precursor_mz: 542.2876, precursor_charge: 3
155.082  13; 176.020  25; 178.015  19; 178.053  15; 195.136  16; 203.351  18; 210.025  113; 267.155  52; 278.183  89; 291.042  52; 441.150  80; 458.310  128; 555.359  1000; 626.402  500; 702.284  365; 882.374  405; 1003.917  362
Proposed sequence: SHFQSDPTVAPGLLR
Estimated confidence: 0.90
Modifications: none | Precursor mass error: +2.5 ppm | Measured neutral mass: 1623.841 Da
Interpreted peaks: 155.082: int(PG), 278.183: y5++, 458.310: y4, 555.359: y5, 626.402: y6, 702.284: b6, 882.374: b8-H2O

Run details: Proteins were subjected to digestion with trypsin. Recorded on Q Exactive.